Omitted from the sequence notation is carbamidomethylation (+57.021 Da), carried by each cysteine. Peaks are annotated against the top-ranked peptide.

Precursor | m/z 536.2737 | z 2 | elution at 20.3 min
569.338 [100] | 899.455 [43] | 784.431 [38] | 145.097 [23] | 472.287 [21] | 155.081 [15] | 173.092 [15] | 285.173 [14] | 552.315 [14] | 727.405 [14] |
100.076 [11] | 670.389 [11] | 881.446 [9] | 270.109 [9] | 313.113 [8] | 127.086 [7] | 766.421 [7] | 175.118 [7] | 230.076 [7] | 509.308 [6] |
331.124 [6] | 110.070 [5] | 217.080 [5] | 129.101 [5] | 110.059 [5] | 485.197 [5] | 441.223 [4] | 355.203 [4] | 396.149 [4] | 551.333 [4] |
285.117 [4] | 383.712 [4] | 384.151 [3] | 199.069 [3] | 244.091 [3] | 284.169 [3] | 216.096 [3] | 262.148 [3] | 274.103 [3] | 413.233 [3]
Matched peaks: 175.118: y1, 262.148: y2, 472.287: y4, 569.338: y5, 285.173: y5 2+, 670.389: y6, 727.405: y7, 784.431: y8, 899.455: y9, 173.092: b2, 551.333: y5-H2O, 552.315: y5-NH3, 355.203: y7-H2O 2+, 766.421: y8-H2O, 383.712: y8-H2O 2+, 881.446: y9-H2O, 441.223: y9-H2O 2+, 155.081: b2-H2O, 270.109: b3-H2O, 384.151: b5-H2O, 485.197: b6-H2O, 145.097: a2, 199.069: internal TD-H2O, 216.096: internal GGT, 217.080: internal TD, 230.076: internal DGG, 274.103: internal TDG, 331.124: internal TDGG
Sequence: ATDGGTPPLSR, high, 99%
Mods: none | Formula: C44H74N14O17 | Mass error: -2.6 ppm | Measured neutral mass: 1070.533 Da | Order not fixed by the main ion series: A1-T2, P8-L9

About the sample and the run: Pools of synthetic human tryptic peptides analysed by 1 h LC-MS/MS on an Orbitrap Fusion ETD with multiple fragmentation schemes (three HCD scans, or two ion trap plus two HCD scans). Experimental condition: run type: standard. Precursor fragmentation: HCD. Sample: chemically synthesised peptides.